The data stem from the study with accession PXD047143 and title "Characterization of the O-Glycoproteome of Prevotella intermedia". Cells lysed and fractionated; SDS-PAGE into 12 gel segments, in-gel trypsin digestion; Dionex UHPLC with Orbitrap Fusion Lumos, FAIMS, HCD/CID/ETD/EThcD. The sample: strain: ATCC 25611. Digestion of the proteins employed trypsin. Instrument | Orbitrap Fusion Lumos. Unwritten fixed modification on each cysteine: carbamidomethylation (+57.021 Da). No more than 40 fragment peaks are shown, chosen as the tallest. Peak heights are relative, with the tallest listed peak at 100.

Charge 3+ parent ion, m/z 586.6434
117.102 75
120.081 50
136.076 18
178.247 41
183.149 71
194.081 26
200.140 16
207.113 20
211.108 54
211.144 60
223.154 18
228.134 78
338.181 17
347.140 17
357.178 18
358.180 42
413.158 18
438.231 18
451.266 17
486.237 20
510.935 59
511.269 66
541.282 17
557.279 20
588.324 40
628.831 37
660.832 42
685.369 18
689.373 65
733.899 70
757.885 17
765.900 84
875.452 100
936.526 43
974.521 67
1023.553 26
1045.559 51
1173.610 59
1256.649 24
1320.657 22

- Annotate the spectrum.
  y2 +YR 338.181; y3 +L 451.266; y4 +H 588.324; y5 +T 689.373; y6 +W 875.452; y6^2+ 438.231; y7 +V 974.521; y8 +A 1045.559; y9 +Q 1173.610; y10 +M(ox) 1320.657; y10^2+ 660.832; y12^2+ +PL 765.900; y12^3+ 510.935; b2 +VQ 228.134; y10-CH4SO 1256.649; y10-CH4SO^2+ 628.831; y12-CH4SO^2+ 733.899; b2-NH3 211.108; a2 200.140; int(PL-CO) 183.149; int(PL) 211.144; int(M(ox)QA) 347.140; int(PLM(ox)) 358.180; int(QPLM(ox)) 486.237; int(PLM(ox)QA) 557.279; immonium Y 136.076; y12^3+ M+1 511.269

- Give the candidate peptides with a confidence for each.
  VQPLM(ox)QAVWTHLYR
Probability: 99%